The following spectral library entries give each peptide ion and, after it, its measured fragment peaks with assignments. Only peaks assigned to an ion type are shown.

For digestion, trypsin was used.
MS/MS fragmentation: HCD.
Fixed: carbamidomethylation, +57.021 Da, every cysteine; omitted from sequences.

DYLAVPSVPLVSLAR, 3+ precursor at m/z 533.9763
m/z:112.087 rel:5 annotation:immonium R-17
m/z:136.075 rel:46 annotation:immonium Y
m/z:143.118 rel:9 annotation:internal-AV-28
m/z:157.097 rel:11 annotation:internal-PS-28
m/z:157.133 rel:17 annotation:internal-LA-28
m/z:158.092 rel:18 annotation:y1-17
m/z:159.112 rel:5 annotation:internal-SV-28
m/z:167.081 rel:39 annotation:internal-PS-18
m/z:169.132 rel:5 annotation:internal-VP-28
m/z:171.112 rel:5 annotation:internal-AV
m/z:173.128 rel:13 annotation:internal-SL-28
m/z:175.118 rel:42 annotation:y1
m/z:183.112 rel:5 annotation:internal-SL-18
m/z:183.149 rel:63 annotation:internal-PL-28
m/z:185.092 rel:26 annotation:internal-PS
m/z:185.128 rel:27 annotation:internal-LA
m/z:185.164 rel:4 annotation:internal-LV-28
m/z:187.107 rel:5 annotation:internal-SV
m/z:197.128 rel:6 annotation:internal-VP
m/z:201.123 rel:13 annotation:internal-SL
m/z:211.144 rel:45 annotation:internal-PL
m/z:213.159 rel:4 annotation:internal-LV
m/z:229.130 rel:12 annotation:y2-17
m/z:246.156 rel:8 annotation:y2
m/z:249.160 rel:4 annotation:internal-YL-28
m/z:251.102 rel:100 annotation:a2
m/z:266.150 rel:22 annotation:internal-VPS-18
m/z:272.161 rel:3 annotation:internal-SLA
m/z:277.154 rel:5 annotation:internal-YL
m/z:279.097 rel:70 annotation:b2
m/z:282.181 rel:6 annotation:internal-LVS-18
m/z:284.160 rel:10 annotation:internal-VPS
m/z:300.192 rel:3 annotation:internal-LVS
m/z:310.212 rel:9 annotation:internal-VPL
m/z:342.213 rel:6 annotation:y3-17
m/z:348.190 rel:3 annotation:internal-YLA
m/z:359.240 rel:5 annotation:y3
m/z:374.173 rel:3 annotation:b3-18
m/z:378.243 rel:6 annotation:y7^2
m/z:392.180 rel:48 annotation:b3
m/z:397.245 rel:6 annotation:internal-SVPL
m/z:429.245 rel:4 annotation:y4-17
m/z:446.272 rel:37 annotation:y4
m/z:463.218 rel:21 annotation:b4
m/z:527.333 rel:4 annotation:y5-18
m/z:528.314 rel:3 annotation:y5-17
m/z:545.340 rel:52 annotation:y5
m/z:658.424 rel:29 annotation:y6
m/z:738.451 rel:4 annotation:y7-17
m/z:755.476 rel:72 annotation:y7
m/z:854.538 rel:3 annotation:y8
m/z:941.573 rel:6 annotation:y9
m/z:1038.624 rel:10 annotation:y10
Reliability: very high

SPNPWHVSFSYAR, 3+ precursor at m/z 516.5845
m/z:72.081 rel:100 annotation:immonium V
m/z:87.056 rel:44 annotation:immonium N
m/z:110.071 rel:88 annotation:immonium H
m/z:112.087 rel:4 annotation:immonium R-17
m/z:120.081 rel:36 annotation:immonium F
m/z:136.076 rel:38 annotation:immonium Y
m/z:157.097 rel:10 annotation:a2
m/z:158.092 rel:8 annotation:y1-17
m/z:159.091 rel:9 annotation:immonium W
m/z:167.081 rel:5 annotation:b2-18
m/z:175.119 rel:18 annotation:y1
m/z:185.092 rel:6 annotation:b2
m/z:421.197 rel:3 annotation:internal-PWH
m/z:496.249 rel:5 annotation:y4
m/z:554.272 rel:7 annotation:a5
m/z:582.266 rel:6 annotation:b5
m/z:643.313 rel:3 annotation:y5
m/z:730.351 rel:11 annotation:y6
m/z:829.416 rel:8 annotation:y7
m/z:966.481 rel:4 annotation:y8
Reliability: very high

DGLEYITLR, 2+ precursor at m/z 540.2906
m/z:84.045 rel:16 annotation:immonium E-18
m/z:86.097 rel:100 annotation:immonium L/I
m/z:88.040 rel:4 annotation:a1
m/z:102.055 rel:11 annotation:immonium E
m/z:112.087 rel:3 annotation:immonium R-17
m/z:136.076 rel:43 annotation:immonium Y
m/z:143.118 rel:5 annotation:internal-GL-28
m/z:145.059 rel:2 annotation:a2
m/z:158.092 rel:4 annotation:y1-17
m/z:171.112 rel:3 annotation:internal-GL
m/z:173.056 rel:4 annotation:b2
m/z:175.119 rel:18 annotation:y1
m/z:187.144 rel:8 annotation:internal-IT-28
m/z:197.128 rel:2 annotation:internal-IT-18
m/z:215.139 rel:7 annotation:internal-IT
m/z:243.132 rel:2 annotation:internal-LE
m/z:249.159 rel:4 annotation:internal-YI-28
m/z:258.142 rel:3 annotation:a3
m/z:265.118 rel:2 annotation:internal-EY-28
m/z:271.176 rel:3 annotation:y2-17
m/z:277.155 rel:2 annotation:internal-YI
m/z:286.139 rel:4 annotation:b3
m/z:288.203 rel:3 annotation:y2
m/z:293.113 rel:2 annotation:internal-EY
m/z:360.192 rel:1 annotation:internal-YIT-18
m/z:372.223 rel:2 annotation:y3-17
m/z:378.201 rel:1 annotation:internal-YIT
m/z:389.250 rel:5 annotation:y3
m/z:502.334 rel:6 annotation:y4
m/z:665.398 rel:11 annotation:y5
m/z:776.431 rel:2 annotation:y6-18
m/z:794.440 rel:8 annotation:y6
Reliability: very high